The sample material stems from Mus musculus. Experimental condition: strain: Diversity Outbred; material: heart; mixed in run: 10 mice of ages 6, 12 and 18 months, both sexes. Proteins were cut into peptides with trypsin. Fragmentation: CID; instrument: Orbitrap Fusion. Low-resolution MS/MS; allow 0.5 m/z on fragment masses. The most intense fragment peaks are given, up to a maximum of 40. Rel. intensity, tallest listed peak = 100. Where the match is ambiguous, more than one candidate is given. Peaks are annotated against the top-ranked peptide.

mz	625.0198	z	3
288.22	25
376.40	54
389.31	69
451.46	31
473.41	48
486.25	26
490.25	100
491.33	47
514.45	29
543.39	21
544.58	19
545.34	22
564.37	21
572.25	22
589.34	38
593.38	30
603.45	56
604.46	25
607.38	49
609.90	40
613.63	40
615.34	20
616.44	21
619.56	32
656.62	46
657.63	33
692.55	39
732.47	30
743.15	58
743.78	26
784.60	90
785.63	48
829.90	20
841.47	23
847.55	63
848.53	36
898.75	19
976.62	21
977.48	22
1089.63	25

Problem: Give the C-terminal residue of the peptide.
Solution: Arginine, written R.

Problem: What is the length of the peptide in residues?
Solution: Residues: 14.

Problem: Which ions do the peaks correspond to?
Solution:
288.22: y2
389.31: y3
490.25: y4
603.45: y5
732.47: y6
847.55: y7
976.62: y8
1089.63: y9
545.34: y9++
543.39: b3
656.62: b4
692.55: b10++
743.15: b11++
784.60: b5 or b12-H2O++
604.46: y5 isotope
848.53: y7 isotope

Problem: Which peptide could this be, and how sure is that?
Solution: (tmt)-AELIQLEDEITTLR
Confidence: high

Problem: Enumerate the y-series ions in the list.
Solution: y2, y3, y4, y5, y6, y7, y8 and y9.

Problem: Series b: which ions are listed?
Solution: b3, b4, b10 and b11.